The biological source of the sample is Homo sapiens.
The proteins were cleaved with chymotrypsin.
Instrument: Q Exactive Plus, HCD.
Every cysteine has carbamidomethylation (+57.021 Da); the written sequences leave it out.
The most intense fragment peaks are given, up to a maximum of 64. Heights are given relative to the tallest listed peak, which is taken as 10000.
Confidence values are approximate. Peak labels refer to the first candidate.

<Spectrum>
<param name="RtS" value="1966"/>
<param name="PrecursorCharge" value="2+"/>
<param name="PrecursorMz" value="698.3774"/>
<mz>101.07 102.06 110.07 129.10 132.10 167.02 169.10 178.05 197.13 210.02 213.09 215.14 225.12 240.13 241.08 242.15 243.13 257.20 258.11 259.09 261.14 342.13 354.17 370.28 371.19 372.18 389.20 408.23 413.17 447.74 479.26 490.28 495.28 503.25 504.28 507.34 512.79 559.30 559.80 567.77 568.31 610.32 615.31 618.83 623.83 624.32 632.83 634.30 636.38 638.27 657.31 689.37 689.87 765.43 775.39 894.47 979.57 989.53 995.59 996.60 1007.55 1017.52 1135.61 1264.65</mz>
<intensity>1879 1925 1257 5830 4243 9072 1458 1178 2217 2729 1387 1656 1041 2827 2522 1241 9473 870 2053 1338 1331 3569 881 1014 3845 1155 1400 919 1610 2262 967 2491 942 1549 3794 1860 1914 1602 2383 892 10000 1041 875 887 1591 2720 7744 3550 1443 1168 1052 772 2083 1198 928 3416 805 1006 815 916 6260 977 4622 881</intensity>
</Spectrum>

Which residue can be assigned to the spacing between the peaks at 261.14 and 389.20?
A residue mass of 128.06, that of glutamine (Q), matches the observed gap of 128.06.

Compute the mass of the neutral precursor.
1394.740 Da, from (m/z − 1.00728) × 2.

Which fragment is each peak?
568.31 [b9++] | 243.13 [y2-H2O] | 632.83 [b10++] | 1007.55 [b8] | 1135.61 [b9] | 132.10 [y1] | 371.19 [y3-H2O] | 504.28 [b8++] | 894.47 [b7] | 624.32 [b10-NH3++] | 241.08 [EE-H2O internal] | 559.80 [b9-NH3++] | 447.74 [b7++] | 689.87 [parent-NH3++] | 258.11 [QE internal] | 102.06 [immonium E] | 101.07 [immonium Q] | 507.34 [b4] | 559.30 [b9-H2O++] | 623.83 [b10-H2O++] | 636.38 [b5] | 389.20 [y3] | 259.09 [EE internal] | 261.14 [y2] | 110.07 [immonium H] | 242.15 [IQ internal] | 765.43 [b6] | 372.18 [y3-NH3] | 370.28 [b3] | 495.28 [b8-H2O++] | 1264.65 [b10] | 257.20 [b2] | 689.37 [parent-H2O++]

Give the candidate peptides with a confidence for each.
KKLHEEEIQEL, high, 99%

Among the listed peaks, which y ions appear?
y1, y2 and y3.